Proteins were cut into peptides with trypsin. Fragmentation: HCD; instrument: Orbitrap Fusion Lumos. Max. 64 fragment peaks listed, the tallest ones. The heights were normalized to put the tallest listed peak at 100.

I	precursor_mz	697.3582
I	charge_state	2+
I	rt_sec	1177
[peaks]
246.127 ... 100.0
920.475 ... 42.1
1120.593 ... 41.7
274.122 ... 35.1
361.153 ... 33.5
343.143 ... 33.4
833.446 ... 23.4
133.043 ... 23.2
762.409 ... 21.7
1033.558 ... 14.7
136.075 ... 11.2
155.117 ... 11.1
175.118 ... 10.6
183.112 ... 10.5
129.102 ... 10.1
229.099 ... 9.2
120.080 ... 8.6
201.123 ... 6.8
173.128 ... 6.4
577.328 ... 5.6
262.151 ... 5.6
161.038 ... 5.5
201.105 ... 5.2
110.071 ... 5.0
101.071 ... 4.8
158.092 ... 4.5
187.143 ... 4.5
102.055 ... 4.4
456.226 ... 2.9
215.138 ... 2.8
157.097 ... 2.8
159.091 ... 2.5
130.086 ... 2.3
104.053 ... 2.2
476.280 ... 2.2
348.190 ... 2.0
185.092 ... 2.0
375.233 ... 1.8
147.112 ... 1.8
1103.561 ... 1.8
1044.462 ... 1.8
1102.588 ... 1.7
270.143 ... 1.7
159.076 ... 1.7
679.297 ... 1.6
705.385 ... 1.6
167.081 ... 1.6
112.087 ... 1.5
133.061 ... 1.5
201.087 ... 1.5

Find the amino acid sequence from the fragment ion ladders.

With a charge of 2+, the precursor at m/z 697.3582 amounts to 1392.702 Da as a neutral molecule.

In the y series, reading runs from the C-terminus and begins at water plus a proton (19.018):
y1 175.118: +156.100 = R
y2 262.151: +87.033 = S
y3 375.233: +113.082 = L/I
y4 476.280: +101.047 = T
y5 577.328: +101.048 = T
y6 705.385: +128.057 = Q
y7 762.409: +57.024 = G
y8 833.446: +71.037 = A
y9 920.475: +87.029 = S
y10 1033.558: +113.083 = L/I
y11 1120.593: +87.035 = S
How far from the last y ion to MH+? 273.12 = maybe C(+57.02) + L/I, or S + W; order not shown

From a start of one proton (1.007), the b ions read from the N-terminal end:
b2 274.122: +273.115 = maybe C(+57.02) + L/I, or S + W; order not shown
b3 361.153: +87.031 = S

Result: [gap 273.115]SLSAGQTTLSR, incomplete where a mass is shown. L = Leu or Ile.

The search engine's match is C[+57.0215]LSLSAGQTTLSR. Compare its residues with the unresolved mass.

The gap of 273.115 is C[+57.0215]L, calculated 273.115.
Peptide mass: 1392.703 Da (calculated).

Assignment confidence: near certain, 99%
What each peak is: {"immonium Q": 101.071, "immonium R-NH3": 112.087, "a1": 133.043, "y1-NH3": 158.092, "int SA": 159.076, "int LS-CO": 173.128, "y1": 175.118, "int LS-H2O": 183.112, "int TL-CO": 187.143, "int LS": 201.123, "int TL": 215.138, "a2": 246.127, "y2": 262.151, "b2": 274.122, "b3-H2O": 343.143, "b3": 361.153, "y3": 375.233, "b4-H2O": 456.226, "y4": 476.280, "y5": 577.328, "y6": 705.385, "y7": 762.409, "y8": 833.446, "y9": 920.475, "y10": 1033.558, "y11-H2O": 1102.588, "y11-NH3": 1103.561, "y11": 1120.593}